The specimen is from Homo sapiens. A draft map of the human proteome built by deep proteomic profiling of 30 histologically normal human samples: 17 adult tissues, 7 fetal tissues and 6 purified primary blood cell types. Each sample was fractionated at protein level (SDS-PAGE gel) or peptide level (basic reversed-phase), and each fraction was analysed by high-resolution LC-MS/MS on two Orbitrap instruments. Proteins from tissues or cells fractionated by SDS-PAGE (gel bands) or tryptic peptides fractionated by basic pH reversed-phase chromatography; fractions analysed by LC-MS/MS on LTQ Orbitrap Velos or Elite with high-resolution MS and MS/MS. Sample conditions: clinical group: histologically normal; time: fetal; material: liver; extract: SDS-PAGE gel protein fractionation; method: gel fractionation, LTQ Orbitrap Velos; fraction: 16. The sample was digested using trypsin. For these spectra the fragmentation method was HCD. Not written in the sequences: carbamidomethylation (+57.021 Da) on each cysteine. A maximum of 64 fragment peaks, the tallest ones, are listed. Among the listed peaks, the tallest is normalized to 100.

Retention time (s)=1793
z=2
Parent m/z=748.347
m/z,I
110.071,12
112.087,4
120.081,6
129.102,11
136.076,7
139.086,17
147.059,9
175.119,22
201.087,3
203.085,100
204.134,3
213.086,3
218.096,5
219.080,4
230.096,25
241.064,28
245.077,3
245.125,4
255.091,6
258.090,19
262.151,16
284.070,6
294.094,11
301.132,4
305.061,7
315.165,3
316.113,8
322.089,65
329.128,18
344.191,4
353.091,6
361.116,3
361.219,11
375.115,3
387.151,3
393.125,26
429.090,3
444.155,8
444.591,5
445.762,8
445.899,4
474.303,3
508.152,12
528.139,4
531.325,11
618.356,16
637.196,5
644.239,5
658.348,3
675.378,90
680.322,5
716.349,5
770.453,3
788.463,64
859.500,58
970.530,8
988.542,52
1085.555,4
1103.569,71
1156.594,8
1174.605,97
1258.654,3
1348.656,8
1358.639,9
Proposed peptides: {"(carb)-MM(ox)ADEALGSGLVSR": "fairly high", "(carb)-M(ox)MADEALGSGLVSR": "very low"}
Modifications: carbamylation on the N-terminus and oxidation on M2
Theoretical neutral mass: 1494.6807 Da
Cleavages seen: 12 of 13
Protein: Delta(3,5)-Delta(2,4)-dienoyl-CoA isomerase, mitochondrial (ECH1, Q13011)
Position in protein: 232-245
Fragment annotation under the best match:
ion	m/z
y1	175.119
y2	262.151
y3	361.219
y4	474.303
y5	531.325
y6	618.356
y7	675.378
y8	788.463
y9	859.500
y10	988.542
y11	1103.569
y12	1174.605
b2	322.089
b3	393.125
b4	508.152
b5	637.196
y2-NH3	245.125
y3-NH3	344.191
y7-NH3	658.348
y8-H2O	770.453
y10-H2O	970.530
y11-H2O	1085.555
y12-H2O	1156.594
b2-CH4SO	258.090
b3-CH4SO	329.128
b3-H2O	375.115
b4-CH4SO	444.155
b6-CH4SO	644.239
a1	147.059
a2	294.094
prec-CH4SO^2	716.349
internal EA	201.087
internal M(ox)A	219.080
internal DE	245.077
internal LGSG	315.165
internal ADE	316.113
internal ADEA	387.151
R-NH3 immonium	112.087